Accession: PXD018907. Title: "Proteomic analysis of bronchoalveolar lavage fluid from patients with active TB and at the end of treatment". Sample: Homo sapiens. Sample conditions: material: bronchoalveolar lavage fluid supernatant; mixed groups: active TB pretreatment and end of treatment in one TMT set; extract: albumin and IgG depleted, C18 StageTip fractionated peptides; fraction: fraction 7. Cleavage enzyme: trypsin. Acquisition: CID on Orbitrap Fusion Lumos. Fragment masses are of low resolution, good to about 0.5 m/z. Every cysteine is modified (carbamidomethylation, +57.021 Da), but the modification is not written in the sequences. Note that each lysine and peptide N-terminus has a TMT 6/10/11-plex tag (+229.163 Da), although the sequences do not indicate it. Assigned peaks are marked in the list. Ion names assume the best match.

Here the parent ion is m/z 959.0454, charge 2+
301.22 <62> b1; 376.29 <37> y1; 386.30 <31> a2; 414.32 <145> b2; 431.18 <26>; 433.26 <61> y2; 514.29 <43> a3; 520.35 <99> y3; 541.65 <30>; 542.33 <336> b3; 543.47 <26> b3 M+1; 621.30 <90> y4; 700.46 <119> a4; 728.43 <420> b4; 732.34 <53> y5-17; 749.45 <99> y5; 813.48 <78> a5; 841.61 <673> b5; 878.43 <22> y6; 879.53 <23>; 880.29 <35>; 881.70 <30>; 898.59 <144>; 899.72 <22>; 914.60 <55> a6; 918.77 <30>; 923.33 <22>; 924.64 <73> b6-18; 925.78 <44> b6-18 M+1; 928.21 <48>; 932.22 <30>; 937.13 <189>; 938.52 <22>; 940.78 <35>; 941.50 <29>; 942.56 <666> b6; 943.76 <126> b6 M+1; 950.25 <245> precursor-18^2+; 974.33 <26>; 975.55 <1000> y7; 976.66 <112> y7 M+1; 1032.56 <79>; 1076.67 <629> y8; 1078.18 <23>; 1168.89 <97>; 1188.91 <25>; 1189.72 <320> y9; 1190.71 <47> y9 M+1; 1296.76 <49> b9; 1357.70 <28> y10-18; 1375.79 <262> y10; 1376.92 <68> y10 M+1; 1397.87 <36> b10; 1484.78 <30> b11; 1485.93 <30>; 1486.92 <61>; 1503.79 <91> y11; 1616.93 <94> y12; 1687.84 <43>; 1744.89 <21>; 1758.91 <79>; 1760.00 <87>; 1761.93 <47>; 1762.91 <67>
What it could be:
- ALQWLTPEQTSGK: confident
Modifications: only the fixed ones; Theoretical neutral mass: 1916.0773 Da; Precursor error: -0.6 ppm; Backbone bonds with an ion: 12 of 12; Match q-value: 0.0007; Protein: Leukotriene A-4 hydrolase (LTA4H, P09960); Neutral mass: 1916.076 Da; Peptide ends: one end was not made by the enzyme